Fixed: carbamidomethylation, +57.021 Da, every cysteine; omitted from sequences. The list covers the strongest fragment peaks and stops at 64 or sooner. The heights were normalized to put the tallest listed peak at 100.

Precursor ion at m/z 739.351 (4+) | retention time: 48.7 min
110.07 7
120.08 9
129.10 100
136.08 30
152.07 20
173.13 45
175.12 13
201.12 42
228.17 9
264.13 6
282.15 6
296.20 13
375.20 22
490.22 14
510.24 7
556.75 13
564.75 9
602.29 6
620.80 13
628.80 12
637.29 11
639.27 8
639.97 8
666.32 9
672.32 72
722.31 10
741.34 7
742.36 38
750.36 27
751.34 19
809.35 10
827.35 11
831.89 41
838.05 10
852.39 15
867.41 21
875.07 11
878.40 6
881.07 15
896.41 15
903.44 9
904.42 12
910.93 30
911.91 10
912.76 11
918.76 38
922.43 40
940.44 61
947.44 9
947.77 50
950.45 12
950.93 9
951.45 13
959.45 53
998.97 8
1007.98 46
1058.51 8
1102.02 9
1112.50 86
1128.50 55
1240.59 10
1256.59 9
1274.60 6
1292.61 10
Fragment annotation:
672.32  y18+++
940.44  b9
1128.50  y9
959.45  y17++
947.77  y26+++
1007.98  y18++
173.13  a2
201.12  b2
831.89  y14++
922.43  b9-H2O
918.76  y25+++
136.08  imm(Y)
910.93  y16++
750.36  y13++
375.20  y3
867.41  y15++
751.34  y6
852.39  y7
881.07  y24+++
490.22  y4
175.12  y1
296.20  b3-H2O
628.80  y10++
950.45  y17-H2O++
637.29  y5
838.05  y23+++
1292.61  b13
120.08  imm(F)
228.17  internal VK
564.75  y9++
1256.59  y10
1102.02  y20++
998.97  y18-H2O++
1058.51  y19++
639.97  y17+++
639.27  internal P[Oxidation]YTNF
510.24  b10-H2O++
110.07  imm(H)
602.29  b12-H2O++
264.13  internal PPS-H2O
282.15  internal PPS
1274.60  b13-H2O
Proposed sequence: LSLEGDHSTPPSAYGSVKP[Oxidation]YTNFDAER
Confidence: toss-up
Observed mass: 2953.375 Da

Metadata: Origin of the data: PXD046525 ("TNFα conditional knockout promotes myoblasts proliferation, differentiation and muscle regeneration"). Sampled organism(s): Mus musculus. Recorded for this sample: material: primary myoblasts; genotype: floxed control (Tnf flox); time: 2 days differentiation; extract: nuclear protein fraction. Cleaved with trypsin. Mass spectrometer Orbitrap Exploris 480, fragmentation HCD.